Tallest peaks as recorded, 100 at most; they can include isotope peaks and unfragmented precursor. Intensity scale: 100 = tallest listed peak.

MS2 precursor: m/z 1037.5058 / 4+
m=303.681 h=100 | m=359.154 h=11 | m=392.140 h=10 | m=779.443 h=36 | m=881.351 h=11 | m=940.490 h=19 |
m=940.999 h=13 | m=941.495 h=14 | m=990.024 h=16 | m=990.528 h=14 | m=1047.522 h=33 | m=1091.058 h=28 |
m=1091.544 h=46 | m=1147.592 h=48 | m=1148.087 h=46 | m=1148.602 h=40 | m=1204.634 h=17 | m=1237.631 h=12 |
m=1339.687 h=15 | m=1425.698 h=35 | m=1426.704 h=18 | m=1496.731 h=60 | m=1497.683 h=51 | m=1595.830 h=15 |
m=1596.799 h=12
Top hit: NVDEEFFEDLEEMLILSDVGVQVASTLTEDLRYEAK, high
Mods: none
Molecular formula: C182H284N42O66S
Calculated monoisotopic mass: 4145.9879 Da
Error: +1.5 ppm
Explained intensity: 60%
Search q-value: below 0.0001
Protein: Signal recognition particle receptor FtsY (ftsY, Q8CWX8)
Location: 221-256
Organism: Streptococcus mutans
Order not shown by the fragments: N1-F7, E8-I15, G20-Q22, S25-T26, L27-D30, L31-K36
Labelled peaks: int. SDVG at 359.154, y6 at 779.443, b7 at 881.351, y17++ at 940.490, y17++ isotope at 940.999, y17++ 2nd isotope at 941.495, y18++ at 990.024, y18++ isotope at 990.528, y19++ at 1047.522, y20++ at 1091.058, y21++ at 1147.592, y21++ isotope at 1148.087, y10 at 1237.631, y12 at 1425.698, y12 isotope at 1426.704, y13 at 1496.731, y14 at 1595.830

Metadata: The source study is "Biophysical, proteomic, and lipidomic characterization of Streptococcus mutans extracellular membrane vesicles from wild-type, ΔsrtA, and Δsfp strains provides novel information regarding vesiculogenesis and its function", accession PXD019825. Derived from Streptococcus mutans serotype C. The sample: material: cytoplasmic membrane; medium: Terleckyj defined medium; genotype: wild type. Digested with trypsin. The data come from Q Exactive HF.